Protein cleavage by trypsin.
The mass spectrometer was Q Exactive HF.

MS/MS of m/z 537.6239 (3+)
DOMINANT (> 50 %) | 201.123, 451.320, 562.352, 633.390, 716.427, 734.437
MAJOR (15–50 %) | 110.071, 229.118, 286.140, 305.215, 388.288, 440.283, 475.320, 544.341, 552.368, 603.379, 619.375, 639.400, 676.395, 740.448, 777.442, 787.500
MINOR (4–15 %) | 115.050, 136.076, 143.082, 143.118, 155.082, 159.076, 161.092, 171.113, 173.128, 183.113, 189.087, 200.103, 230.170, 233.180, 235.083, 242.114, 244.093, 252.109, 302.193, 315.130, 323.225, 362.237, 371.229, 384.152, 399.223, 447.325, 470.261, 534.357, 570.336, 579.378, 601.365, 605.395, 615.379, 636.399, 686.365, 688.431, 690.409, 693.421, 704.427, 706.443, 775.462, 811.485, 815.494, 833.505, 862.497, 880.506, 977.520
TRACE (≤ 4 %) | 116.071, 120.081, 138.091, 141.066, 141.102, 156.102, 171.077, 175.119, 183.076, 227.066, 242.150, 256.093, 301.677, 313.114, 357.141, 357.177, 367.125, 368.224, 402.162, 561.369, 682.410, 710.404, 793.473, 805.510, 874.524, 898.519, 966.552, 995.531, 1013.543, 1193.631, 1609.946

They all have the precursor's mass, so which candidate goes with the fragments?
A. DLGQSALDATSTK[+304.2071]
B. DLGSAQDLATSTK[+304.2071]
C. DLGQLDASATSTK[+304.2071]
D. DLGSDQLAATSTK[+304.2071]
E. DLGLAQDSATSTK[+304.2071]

Choose E, DLGLAQDSATSTK[+304.2071].

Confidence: 99%
Ions assigned: 201.123 (a2), 229.118 (b2), 242.150 (internal GLA), 286.140 (b3), 305.215 (whole tag), 315.130 (internal AQD), 371.229 (a4), 399.223 (b4), 402.162 (internal AQDS), 451.320 (y1), 470.261 (b5), 534.357 (y2-H2O), 552.368 (y2), 639.400 (y3), 740.448 (y4), 793.473 (y5-H2O), 811.485 (y5), 880.506 (y6-H2O), 898.519 (y6), 995.531 (y7-H2O), 1013.543 (y7)